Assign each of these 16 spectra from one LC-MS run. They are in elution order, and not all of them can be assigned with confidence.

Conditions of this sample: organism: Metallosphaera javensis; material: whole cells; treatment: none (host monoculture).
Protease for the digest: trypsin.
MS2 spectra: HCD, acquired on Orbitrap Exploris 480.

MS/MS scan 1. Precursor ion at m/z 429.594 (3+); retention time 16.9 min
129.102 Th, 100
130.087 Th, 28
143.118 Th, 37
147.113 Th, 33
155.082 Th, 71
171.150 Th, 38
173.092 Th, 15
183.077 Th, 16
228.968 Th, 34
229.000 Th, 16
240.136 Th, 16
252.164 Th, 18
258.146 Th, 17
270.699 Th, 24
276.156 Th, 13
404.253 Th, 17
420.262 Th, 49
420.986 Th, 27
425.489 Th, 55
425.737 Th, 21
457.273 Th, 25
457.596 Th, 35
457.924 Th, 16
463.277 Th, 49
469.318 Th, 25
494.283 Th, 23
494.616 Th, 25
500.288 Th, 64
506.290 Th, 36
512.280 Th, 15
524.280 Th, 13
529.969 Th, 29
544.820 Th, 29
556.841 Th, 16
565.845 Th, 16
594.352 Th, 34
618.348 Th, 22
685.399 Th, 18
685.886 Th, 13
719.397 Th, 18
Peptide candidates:
#1 VVK[+14.0157]QVTDVKEK (confidence 0.85)
Assignments:
- 129.102: y1-H2O
- 171.150: a2
- 594.352: y10^2
- 147.113: y1
- 544.820: y9^2
- 130.087: y1-NH3
- 469.318: b4
- 618.348: y5
- 719.397: y6
- 252.164: y4^2
- 404.253: y3
- 258.146: y2-H2O
- 276.156: y2

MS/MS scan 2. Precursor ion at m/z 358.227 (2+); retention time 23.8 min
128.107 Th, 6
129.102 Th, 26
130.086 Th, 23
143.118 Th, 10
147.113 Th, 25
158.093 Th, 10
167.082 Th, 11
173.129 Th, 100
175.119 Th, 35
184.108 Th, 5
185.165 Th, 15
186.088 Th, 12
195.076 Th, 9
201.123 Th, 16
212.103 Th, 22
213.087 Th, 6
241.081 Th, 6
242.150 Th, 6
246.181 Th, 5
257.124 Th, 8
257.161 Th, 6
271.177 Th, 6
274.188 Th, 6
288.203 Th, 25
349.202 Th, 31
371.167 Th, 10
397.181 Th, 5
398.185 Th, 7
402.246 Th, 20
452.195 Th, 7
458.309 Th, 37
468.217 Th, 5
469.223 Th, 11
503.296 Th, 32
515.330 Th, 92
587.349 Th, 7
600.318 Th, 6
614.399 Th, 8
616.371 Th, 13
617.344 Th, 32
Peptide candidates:
#1 VASAVIR (confidence 0.35)
#2 K[+14.0157]QGIGAK (confidence 0.10)
More than one peptide fits the precursor and some of the fragments.
Assignments for the leading candidate:
- 458.309: y4
- 175.119: y1
- 288.203: y2
- 616.371: y6
- 143.118: a2
- 158.093: y1-NH3
- 271.177: y2-NH3

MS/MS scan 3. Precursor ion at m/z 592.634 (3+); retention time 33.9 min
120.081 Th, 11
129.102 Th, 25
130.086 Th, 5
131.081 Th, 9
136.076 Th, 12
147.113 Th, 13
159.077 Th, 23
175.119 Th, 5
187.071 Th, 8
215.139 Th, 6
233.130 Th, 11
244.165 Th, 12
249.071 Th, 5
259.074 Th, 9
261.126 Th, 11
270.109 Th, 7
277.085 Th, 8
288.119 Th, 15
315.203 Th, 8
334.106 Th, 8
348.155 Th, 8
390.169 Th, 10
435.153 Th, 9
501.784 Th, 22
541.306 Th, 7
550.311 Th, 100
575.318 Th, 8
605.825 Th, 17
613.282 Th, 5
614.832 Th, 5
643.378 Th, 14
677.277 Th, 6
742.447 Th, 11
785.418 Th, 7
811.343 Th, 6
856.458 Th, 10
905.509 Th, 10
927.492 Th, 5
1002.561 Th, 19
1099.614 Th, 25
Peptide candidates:
#1 TGEM[+15.9949]LEPPYVAK[+14.0157]DAPK (confidence 0.55)
#2 TGEM[+15.9949]LEPPYVAKD[+14.0157]APK (confidence 0.35)
These differ only in where the modification sits.
Assignments for the leading candidate:
- 550.311: y10^2
- 129.102: y1-H2O
- 1099.614: y10
- 159.077: b2
- 501.784: y9^2
- 1002.561: y9
- 605.825: y11-H2O^2
- 288.119: b3
- 643.378: y6
- 147.113: y1
- 136.076: Imm-Y
- 244.165: y2
- 742.447: y7
- 261.126: internal M[+15.9949]L
- 233.130: internal M[+15.9949]L-CO
- 390.169: internal EM[+15.9949]L
- 905.509: y8
- 435.153: b4
- 131.081: a2
- 259.074: internal EM[+15.9949]-H2O
- 315.203: y3
- 277.085: internal EM[+15.9949]
- 334.106: internal GEM[+15.9949]
- 187.071: internal GE
- 541.306: y10-H2O^2
- 270.109: b3-H2O
- 677.277: b6
- 614.832: y11^2
- 130.086: y1-NH3
- 613.282: b6-CH4SO

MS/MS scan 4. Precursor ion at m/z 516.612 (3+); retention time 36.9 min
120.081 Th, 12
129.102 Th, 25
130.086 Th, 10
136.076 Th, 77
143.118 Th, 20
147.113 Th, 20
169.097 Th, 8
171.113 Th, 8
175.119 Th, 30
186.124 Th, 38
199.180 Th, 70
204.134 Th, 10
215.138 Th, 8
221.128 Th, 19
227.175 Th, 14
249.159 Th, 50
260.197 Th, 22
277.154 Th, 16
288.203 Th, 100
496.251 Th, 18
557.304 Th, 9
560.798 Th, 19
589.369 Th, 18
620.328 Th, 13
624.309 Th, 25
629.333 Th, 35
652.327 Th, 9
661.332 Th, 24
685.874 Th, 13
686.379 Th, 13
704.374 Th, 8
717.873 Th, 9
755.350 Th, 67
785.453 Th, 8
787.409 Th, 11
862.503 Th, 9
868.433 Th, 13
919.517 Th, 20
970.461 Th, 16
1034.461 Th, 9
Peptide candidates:
#1 LIEQAK[+14.0157]M[+15.9949]FGPDIR (confidence 0.65)
#2 LIE[+14.0157]QAKM[+15.9949]FGPDIR (confidence 0.20)
These differ only in where the modification sits.
Assignments for the leading candidate:
- 288.203: y2
- 199.180: a2
- 629.333: y11-CH4SO^2
- 175.119: y1
- 661.332: y11^2
- 227.175: b2
- 686.379: y12-CH4SO^2 iso1
- 685.874: y12-CH4SO^2
- 120.081: Imm-F
- 787.409: y7-CH4SO
- 717.873: y12^2
- 652.327: y11-H2O^2
- 557.304: y5
- 704.374: y6

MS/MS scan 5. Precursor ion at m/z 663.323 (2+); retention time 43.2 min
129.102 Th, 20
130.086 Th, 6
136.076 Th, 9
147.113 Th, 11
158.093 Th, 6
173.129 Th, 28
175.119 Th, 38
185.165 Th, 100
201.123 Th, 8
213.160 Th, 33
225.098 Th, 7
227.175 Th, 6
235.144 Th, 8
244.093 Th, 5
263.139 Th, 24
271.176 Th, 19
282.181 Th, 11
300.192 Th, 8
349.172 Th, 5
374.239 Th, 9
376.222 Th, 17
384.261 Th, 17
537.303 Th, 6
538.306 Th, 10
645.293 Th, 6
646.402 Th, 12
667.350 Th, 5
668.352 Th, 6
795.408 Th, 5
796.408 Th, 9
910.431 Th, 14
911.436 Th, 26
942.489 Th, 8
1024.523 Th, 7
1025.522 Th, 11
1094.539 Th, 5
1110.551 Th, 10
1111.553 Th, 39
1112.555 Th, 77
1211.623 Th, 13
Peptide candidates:
#1 HSYFN[+0.9840]LTISDK (confidence 0.40)
Assignments:
- 129.102: y1-H2O
- 147.113: y1
- 136.076: Imm-Y
- 225.098: b2
- 130.086: y1-NH3
- 349.172: y3

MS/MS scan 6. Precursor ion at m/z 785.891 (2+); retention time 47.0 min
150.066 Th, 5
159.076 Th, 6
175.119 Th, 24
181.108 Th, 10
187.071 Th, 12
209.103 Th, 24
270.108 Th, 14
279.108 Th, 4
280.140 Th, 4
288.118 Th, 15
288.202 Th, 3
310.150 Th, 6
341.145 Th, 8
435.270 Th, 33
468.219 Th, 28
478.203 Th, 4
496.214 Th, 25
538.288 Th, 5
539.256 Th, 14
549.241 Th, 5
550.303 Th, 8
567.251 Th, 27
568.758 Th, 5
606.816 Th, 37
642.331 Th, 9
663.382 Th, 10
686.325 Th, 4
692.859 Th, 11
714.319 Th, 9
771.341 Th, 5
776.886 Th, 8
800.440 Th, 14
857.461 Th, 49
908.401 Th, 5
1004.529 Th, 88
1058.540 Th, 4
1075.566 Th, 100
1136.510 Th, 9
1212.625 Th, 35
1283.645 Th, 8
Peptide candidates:
#1 GETAHAFGHLDFIR (confidence 0.99)
Assignments:
- 1075.566: y9
- 1004.529: y8
- 857.461: y7
- 606.816: y10^2
- 1212.625: y10
- 435.270: y3
- 468.219: a5
- 567.251: b6
- 496.214: b5
- 209.103: internal AH
- 175.119: y1
- 288.118: b3
- 800.440: y6
- 270.108: b3-H2O
- 539.256: a6
- 187.071: b2
- 692.859: y12^2
- 663.382: y5
- 181.108: internal AH-CO
- 642.331: y11^2
- 1136.510: b11
- 714.319: b7
- 776.886: prec-H2O^2
- 341.145: b4-H2O
- 550.303: y4
- 159.076: a2
- 310.150: internal TAH
- 568.758: b11^2
- 549.241: b6-H2O
- 908.401: b9
- 538.288: y9^2
- 771.341: b8
- 686.325: a7
- 280.140: internal AHA
- 478.203: b5-H2O
- 1058.540: y9-NH3
- 288.202: y2

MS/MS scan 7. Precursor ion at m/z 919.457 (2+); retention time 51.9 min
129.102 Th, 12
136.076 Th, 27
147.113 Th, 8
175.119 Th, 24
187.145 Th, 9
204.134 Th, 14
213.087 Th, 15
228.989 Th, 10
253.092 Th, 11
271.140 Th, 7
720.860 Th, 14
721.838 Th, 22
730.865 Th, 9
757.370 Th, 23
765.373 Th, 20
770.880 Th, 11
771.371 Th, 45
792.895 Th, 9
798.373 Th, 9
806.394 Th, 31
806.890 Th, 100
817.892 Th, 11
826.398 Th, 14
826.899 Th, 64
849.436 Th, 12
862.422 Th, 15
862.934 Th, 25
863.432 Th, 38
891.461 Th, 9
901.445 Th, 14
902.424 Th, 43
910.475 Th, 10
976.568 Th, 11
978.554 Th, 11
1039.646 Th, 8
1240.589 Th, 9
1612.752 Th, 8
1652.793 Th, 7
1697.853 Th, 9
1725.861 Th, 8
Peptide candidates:
#1 TIYPEHGFGN[+0.9840]GILYAGK (confidence 0.35)
Assignments:
- 136.076: Imm-Y
- 204.134: y2
- 129.102: y1-H2O
- 817.892: b15^2
- 730.865: y14^2
- 798.373: b7
- 187.145: a2
- 147.113: y1

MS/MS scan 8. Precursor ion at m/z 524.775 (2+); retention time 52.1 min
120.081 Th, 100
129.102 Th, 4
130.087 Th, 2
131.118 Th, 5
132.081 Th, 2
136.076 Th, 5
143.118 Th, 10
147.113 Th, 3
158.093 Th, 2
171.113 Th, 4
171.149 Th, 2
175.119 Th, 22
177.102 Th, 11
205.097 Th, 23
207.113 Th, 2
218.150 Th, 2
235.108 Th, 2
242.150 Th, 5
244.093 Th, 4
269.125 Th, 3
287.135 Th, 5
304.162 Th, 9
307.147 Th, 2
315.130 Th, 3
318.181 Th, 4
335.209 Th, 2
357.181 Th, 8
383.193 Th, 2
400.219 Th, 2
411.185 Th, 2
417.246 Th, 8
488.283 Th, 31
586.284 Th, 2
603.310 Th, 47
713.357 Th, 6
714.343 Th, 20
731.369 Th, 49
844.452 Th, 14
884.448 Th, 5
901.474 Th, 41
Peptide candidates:
#1 FGLQDAIER (confidence 0.99)
Assignments:
- 120.081: Imm-F
- 731.369: y6
- 603.310: y5
- 901.474: y8
- 488.283: y4
- 205.097: b2
- 175.119: y1
- 714.343: y6-NH3
- 844.452: y7
- 177.102: a2
- 143.118: internal GL-CO
- 304.162: y2
- 357.181: y6-H2O^2
- 417.246: y3
- 713.357: y6-H2O
- 884.448: y8-NH3
- 287.135: y2-NH3
- 242.150: internal LQ
- 171.113: internal GL
- 318.181: b3
- 244.093: internal QD
- 315.130: internal QDA
- 586.284: y5-NH3
- 158.093: y1-NH3
- 400.219: y3-NH3

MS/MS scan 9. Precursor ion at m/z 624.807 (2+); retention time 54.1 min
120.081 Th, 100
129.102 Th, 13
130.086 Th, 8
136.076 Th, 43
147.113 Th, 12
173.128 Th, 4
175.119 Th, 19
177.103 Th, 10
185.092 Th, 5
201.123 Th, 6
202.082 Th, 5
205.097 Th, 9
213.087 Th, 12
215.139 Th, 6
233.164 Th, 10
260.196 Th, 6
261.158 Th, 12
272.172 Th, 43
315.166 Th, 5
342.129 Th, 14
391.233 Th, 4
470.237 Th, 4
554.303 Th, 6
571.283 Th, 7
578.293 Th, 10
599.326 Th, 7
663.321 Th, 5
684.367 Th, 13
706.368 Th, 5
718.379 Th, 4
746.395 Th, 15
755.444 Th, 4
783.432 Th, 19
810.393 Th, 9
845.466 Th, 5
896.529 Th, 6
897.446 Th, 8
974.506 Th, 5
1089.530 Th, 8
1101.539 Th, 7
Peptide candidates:
#1 FGFNTQYMLK (confidence 0.95)
Assignments:
- 120.081: Imm-F
- 136.076: Imm-Y
- 129.102: y1-H2O
- 147.113: y1
- 177.103: a2
- 205.097: b2
- 897.446: y7
- 130.086: y1-NH3
- 1101.539: y9
- 554.303: y4
- 260.196: y2
- 391.233: y3

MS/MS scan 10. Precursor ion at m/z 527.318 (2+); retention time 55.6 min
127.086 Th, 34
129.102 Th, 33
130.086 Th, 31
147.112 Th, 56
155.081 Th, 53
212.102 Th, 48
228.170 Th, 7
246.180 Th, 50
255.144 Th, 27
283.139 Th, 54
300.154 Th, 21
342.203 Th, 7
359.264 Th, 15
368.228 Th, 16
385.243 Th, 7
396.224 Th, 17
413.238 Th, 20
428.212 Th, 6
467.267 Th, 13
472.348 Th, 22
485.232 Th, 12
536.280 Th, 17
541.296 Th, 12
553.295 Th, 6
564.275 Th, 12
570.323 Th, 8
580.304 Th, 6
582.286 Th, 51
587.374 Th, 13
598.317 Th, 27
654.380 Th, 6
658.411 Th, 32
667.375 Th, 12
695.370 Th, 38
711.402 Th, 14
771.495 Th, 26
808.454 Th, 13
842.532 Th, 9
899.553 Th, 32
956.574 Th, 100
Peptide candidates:
#1 PGGALADLIVK (confidence 0.99)
Assignments:
- 956.574: y10
- 147.112: y1
- 283.139: b4
- 155.081: b2
- 582.286: b7
- 246.180: y2
- 212.102: b3
- 695.370: b8
- 127.086: a2
- 129.102: y1-H2O
- 899.553: y9
- 658.411: y6
- 130.086: y1-NH3
- 255.144: a4
- 771.495: y7
- 472.348: y4
- 300.154: internal LAD
- 413.238: internal LADL
- 396.224: b5
- 368.228: a5
- 359.264: y3
- 587.374: y5
- 808.454: b9
- 667.375: a8
- 564.275: b7-H2O
- 842.532: y8
- 228.170: y2-H2O
- 342.203: internal DLI

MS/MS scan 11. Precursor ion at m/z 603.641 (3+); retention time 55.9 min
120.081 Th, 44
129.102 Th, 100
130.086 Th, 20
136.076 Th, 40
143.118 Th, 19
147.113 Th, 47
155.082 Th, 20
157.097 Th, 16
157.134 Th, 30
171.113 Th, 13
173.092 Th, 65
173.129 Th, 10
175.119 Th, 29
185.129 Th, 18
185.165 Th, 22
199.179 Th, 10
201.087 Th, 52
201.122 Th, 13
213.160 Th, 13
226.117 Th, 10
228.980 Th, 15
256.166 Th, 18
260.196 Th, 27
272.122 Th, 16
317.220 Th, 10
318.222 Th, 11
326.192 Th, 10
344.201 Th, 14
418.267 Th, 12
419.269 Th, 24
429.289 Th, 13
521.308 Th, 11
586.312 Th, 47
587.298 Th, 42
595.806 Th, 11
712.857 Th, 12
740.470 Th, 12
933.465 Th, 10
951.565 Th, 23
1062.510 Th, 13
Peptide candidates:
#1 AEALSFKENW[+15.9949]DEILK (confidence 0.70)
Assignments:
- 129.102: y1-H2O
- 173.092: a2
- 201.087: b2
- 147.113: y1
- 120.081: Imm-F
- 587.298: y9-NH3^2
- 260.196: y2
- 130.086: y1-NH3
- 272.122: b3
- 1062.510: y8
- 712.857: y11^2
- 595.806: y9^2
- 933.465: y7

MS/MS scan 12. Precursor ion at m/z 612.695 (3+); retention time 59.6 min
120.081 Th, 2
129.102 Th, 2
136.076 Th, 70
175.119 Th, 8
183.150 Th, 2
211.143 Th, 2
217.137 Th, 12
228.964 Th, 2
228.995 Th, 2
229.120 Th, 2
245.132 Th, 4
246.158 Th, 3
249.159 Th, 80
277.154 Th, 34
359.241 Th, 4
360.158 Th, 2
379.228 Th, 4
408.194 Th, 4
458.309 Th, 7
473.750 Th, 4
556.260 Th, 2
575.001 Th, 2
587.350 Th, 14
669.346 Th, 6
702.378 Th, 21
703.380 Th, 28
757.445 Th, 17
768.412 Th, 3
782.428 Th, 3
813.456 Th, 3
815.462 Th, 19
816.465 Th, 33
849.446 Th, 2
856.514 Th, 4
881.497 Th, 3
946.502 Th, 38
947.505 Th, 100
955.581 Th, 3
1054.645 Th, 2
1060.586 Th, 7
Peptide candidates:
#1 LPLDTEIVVVPLK[+14.0157]EEK (confidence 0.25)
#2 LPLDTEIVVVPLKEE[+14.0157]K (confidence 0.05)
#3 LPLDTEIVVVPLKE[+14.0157]EK (confidence 0.05)
These differ only in where the modification sits.
Assignments for the leading candidate:
- 757.445: y6
- 669.346: b6
- 379.228: y6^2
- 856.514: y7
- 955.581: y8
- 881.497: b8
- 782.428: b7
- 1054.645: y9
- 183.150: a2
- 211.143: b2
- 575.001: y15^3
- 129.102: y1-H2O

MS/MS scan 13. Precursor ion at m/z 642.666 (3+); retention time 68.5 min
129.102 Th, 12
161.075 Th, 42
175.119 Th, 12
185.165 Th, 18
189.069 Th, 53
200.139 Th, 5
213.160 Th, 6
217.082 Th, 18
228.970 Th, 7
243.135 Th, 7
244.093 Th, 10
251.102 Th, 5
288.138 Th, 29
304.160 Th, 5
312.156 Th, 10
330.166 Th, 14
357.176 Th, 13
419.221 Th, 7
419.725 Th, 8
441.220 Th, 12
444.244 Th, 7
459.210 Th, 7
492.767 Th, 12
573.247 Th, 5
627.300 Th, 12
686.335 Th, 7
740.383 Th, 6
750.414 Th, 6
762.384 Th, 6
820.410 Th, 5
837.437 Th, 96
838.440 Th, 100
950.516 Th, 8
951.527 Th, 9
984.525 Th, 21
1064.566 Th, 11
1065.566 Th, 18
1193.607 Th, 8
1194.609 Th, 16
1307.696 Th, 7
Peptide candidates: no confident match

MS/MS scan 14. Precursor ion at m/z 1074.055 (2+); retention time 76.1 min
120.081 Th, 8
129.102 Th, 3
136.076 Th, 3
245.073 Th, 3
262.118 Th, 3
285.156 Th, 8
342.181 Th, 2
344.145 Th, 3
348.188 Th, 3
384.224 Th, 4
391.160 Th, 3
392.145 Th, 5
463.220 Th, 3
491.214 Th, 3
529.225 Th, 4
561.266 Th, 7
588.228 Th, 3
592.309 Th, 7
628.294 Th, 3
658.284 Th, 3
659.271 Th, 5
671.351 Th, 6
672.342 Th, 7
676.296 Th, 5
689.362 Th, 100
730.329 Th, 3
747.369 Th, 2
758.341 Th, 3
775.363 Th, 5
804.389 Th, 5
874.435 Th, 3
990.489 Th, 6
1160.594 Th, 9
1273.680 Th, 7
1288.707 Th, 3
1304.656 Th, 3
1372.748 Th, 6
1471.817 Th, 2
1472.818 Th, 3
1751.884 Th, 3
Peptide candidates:
#1 FN[+0.9840]EVNAVVLGISVDPPFSNK (confidence 0.55)
#2 FN[+0.9840]EVNAVVIGISVDPPFSNK (confidence 0.20)
These differ only by I and L, which have the same mass.
Assignments for the leading candidate:
- 689.362: y6
- 1160.594: y11
- 120.081: Imm-F
- 285.156: internal VNA
- 672.342: y6-NH3
- 1273.680: y12
- 592.309: y5
- 671.351: y6-H2O
- 1372.748: y13
- 990.489: y9
- 676.296: b6
- 659.271: b6-NH3
- 775.363: b7
- 392.145: b3
- 804.389: y7
- 384.224: internal VNAV
- 129.102: y1-H2O
- 344.145: internal N[+0.9840]EV
- 491.214: b4
- 348.188: y3
- 463.220: a4
- 758.341: b7-NH3
- 588.228: b5-NH3
- 874.435: b8
- 1472.818: y14 iso1
- 658.284: b6-H2O
- 747.369: a7
- 1471.817: y14
- 342.181: internal PPF

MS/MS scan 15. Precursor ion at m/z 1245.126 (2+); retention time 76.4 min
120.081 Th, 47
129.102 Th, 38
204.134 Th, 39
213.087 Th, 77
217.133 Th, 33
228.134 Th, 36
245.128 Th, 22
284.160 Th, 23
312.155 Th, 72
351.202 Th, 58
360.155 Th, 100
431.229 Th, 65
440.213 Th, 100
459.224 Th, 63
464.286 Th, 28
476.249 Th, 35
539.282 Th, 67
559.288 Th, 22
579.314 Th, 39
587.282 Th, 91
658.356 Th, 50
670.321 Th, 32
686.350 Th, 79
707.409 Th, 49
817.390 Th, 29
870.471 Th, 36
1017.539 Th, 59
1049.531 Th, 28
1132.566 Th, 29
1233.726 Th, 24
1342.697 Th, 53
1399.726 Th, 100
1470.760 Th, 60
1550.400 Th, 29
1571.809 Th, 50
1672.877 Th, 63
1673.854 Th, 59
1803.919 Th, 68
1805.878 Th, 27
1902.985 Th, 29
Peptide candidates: no reliable match

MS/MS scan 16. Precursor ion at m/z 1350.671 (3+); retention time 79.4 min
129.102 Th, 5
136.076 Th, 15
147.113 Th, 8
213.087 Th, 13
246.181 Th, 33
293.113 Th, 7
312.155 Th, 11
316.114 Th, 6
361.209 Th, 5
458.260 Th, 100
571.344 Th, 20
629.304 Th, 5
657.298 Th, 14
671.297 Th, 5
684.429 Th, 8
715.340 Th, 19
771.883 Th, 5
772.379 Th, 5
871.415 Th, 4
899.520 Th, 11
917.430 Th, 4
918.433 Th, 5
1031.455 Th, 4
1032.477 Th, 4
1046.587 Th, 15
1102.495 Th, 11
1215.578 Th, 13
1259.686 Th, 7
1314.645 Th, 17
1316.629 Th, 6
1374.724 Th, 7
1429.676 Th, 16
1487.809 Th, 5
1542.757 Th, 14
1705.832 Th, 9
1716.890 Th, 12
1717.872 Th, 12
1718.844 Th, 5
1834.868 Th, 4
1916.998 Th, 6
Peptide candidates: no confident match